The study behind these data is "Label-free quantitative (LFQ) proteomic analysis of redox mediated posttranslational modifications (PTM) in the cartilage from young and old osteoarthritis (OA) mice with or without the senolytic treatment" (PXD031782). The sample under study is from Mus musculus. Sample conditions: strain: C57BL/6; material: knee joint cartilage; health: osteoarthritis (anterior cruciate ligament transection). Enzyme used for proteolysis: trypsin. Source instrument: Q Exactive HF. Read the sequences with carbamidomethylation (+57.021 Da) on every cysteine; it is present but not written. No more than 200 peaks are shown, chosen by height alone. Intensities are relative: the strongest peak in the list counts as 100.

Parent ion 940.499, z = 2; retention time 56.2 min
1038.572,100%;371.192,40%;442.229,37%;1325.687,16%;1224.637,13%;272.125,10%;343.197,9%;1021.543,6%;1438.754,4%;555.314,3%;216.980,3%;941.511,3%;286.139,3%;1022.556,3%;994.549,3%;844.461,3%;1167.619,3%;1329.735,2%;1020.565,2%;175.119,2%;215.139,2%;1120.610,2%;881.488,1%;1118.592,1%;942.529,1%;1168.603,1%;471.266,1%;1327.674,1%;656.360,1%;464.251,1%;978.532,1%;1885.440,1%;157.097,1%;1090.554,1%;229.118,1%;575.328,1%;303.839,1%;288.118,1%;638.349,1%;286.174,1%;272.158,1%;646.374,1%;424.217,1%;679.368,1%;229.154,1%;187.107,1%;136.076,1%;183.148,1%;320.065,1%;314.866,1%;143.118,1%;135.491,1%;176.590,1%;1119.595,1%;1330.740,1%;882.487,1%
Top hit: (+43.01)-LDVAITGEPPPTATWLR, fairly high
Monoisotopic mass: 1878.9840 Da
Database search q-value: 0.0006
Protein match: Myosin-binding protein C, fast-type (Mybpc2, Q5XKE0)
Order not fixed by the main ion series: P11-A13, T14-L16
Peak assignments: 1038.572 = y(9), 371.192 = b(3), 442.229 = b(4), 1325.687 = y(12), 1224.637 = y(11), 272.125 = b(2), 343.197 = a(3), 1021.543 = y(9)-NH3, 555.314 = b(5), 286.139 = internal-DVA, 844.461 = y(7), 1167.619 = y(10), 1020.565 = y(9)-H2O, 175.119 = y(1), 215.139 = internal-IT, 471.266 = y(8)++, 656.360 = b(6), 464.251 = internal-PPPTA, 157.097 = b(1), 575.328 = y(4), 288.118 = internal-TGE, 638.349 = b(6)-H2O, 286.174 = internal-AIT, 272.158 = internal-ITG, 424.217 = b(4)-H2O